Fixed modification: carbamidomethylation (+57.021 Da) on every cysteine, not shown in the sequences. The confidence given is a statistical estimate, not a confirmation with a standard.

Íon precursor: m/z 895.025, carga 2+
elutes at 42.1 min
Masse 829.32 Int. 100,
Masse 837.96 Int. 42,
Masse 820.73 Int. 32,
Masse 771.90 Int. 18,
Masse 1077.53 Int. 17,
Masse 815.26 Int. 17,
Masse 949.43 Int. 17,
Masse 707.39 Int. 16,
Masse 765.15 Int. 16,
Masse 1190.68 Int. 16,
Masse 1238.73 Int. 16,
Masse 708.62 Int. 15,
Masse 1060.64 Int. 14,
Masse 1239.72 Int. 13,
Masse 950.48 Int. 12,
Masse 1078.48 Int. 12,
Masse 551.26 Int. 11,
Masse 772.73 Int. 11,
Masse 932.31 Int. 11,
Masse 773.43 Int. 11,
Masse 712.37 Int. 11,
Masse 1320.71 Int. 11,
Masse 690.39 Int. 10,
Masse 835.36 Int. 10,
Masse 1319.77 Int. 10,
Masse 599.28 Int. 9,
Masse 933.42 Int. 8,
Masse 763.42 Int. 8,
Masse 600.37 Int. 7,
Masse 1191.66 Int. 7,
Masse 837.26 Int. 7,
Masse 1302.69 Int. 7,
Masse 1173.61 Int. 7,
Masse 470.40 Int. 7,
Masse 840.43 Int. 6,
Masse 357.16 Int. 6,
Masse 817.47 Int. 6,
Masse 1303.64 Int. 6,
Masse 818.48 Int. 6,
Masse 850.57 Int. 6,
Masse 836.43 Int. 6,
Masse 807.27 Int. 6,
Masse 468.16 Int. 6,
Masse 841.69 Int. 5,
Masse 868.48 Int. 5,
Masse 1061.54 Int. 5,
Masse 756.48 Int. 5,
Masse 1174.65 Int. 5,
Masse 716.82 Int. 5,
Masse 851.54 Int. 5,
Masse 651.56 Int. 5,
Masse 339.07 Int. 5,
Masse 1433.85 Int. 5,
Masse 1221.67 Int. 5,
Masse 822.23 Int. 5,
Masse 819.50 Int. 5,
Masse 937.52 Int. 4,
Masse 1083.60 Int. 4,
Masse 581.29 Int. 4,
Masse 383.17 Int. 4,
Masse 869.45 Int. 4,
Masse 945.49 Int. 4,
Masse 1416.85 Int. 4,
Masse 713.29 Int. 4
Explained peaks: [(829.32, "b14 2+"), (837.96, "y14 2+"), (1077.53, "y9"), (949.43, "y8"), (707.39, "y6"), (1190.68, "y10"), (1238.73, "b10"), (1060.64, "y9-NH3"), (1239.72, "b10 13C"), (950.48, "y8 13C"), (1078.48, "y9 13C"), (551.26, "y5"), (773.43, "y13 2+"), (712.37, "b6"), (690.39, "y6-NH3"), (835.36, "y7"), (1319.77, "y11"), (599.28, "b5"), (1191.66, "y10 13C"), (1302.69, "y11-NH3"), (1173.61, "y10-NH3"), (470.40, "b4"), (840.43, "b7"), (357.16, "b3"), (817.47, "y7-H2O"), (1303.64, "y11-NH3 13C"), (836.43, "y7 13C"), (1061.54, "y9-NH3 13C"), (1174.65, "y10-NH3 13C"), (716.82, "y12 2+"), (339.07, "b3-H2O"), (1221.67, "b10-NH3"), (937.52, "b8-NH3"), (581.29, "b5-H2O"), (383.17, "y3"), (713.29, "b6 13C")]
Candidates, best first:
1) DKLIEIKNKRPAHIN (99%)
PTMs: none
Monoisotopic mass: 1788.0370 Da
Bonds covered: 12 of 14
Taxon: Schizosaccharomyces pombe
Observed mass: 1788.035 Da
Residues whose order the peaks leave open: P11-A12, H13-I14

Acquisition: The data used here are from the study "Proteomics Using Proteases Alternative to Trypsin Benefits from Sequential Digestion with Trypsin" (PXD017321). The sample was obtained from Schizosaccharomyces pombe OY26. Instrument and fragmentation method: LTQ Orbitrap Elite, CID. Fragment masses are of low resolution, good to about 0.5 m/z.